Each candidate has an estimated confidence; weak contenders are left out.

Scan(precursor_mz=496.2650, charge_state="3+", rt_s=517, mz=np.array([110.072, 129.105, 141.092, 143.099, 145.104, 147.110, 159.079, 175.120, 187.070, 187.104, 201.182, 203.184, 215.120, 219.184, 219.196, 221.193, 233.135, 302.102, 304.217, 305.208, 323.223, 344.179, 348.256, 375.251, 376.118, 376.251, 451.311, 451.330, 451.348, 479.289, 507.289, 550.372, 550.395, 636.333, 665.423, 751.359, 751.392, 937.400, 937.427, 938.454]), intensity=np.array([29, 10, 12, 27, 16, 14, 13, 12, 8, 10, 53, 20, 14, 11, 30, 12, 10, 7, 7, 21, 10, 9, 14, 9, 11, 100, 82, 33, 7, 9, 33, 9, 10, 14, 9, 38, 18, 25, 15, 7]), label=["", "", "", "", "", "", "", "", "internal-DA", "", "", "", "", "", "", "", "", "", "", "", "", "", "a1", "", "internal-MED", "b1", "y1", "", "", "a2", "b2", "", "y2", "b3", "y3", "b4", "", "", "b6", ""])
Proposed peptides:
- [iTRAQ8plex]-AMEDADVK[iTRAQ8plex] (prob. 99%)
Modifications: an iTRAQ 8-plex tag on the N-terminus and an iTRAQ 8-plex tag on K8
Precursor mass error: -15.2 ppm
Bond coverage: 7 of 7
Organism: Arachis hypogaea
Observed mass: 1485.773 Da
Residues whose order the peaks leave open: none

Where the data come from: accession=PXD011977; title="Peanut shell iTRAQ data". Species: Arachis hypogaea. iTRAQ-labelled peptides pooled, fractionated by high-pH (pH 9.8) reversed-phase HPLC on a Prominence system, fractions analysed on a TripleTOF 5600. Experimental condition: run type: fraction series; material: shell; extract: high-pH reversed-phase peptide fraction; itraq channels: mixed treatment conditions. The sample was digested using trypsin. The measurements were made on TripleTOF 5600.